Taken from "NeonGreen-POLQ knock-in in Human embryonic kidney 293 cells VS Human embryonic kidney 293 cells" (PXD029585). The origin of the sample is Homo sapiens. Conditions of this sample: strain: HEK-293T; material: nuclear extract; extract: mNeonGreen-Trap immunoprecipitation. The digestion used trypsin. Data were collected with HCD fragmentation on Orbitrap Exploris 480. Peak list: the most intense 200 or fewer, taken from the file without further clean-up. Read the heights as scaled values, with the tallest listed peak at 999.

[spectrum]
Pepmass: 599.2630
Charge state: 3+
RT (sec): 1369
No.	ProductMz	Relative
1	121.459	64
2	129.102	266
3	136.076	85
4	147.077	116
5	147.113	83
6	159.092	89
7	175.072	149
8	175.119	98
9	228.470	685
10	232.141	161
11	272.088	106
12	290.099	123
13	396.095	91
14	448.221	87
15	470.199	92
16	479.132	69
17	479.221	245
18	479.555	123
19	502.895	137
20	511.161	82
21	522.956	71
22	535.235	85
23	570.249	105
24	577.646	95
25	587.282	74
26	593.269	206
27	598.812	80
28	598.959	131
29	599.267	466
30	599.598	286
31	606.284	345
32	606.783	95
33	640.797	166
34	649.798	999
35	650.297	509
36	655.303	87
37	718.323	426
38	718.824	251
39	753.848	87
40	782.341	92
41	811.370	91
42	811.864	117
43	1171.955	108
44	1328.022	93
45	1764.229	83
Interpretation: SSDAHSSWYNGRSEGR, near certain, 99%
Modified residues: none
Calculated mass: 1794.7670 Da
From protein: RNA-binding motif protein, X-linked 2 (RBMX2, Q9Y388)
Position in protein: 272-287
Species: Homo sapiens
Residues whose order the peaks leave open: S7-R12, S13-E14
Annotated peaks:
136.076: Y immonium
147.077: a2
159.092: W immonium
175.072: b2
175.119: y1
232.141: y2
272.088: b3-H2O
290.099: b3
448.221: y4
599.267: parent+++
599.598: parent+++ isotope
606.284: y10++
606.783: y10++ isotope
640.797: y11-H2O++
649.798: y11++
650.297: y11++ isotope
718.323: y12++
718.824: y12++ isotope
753.848: y13++
811.370: y14++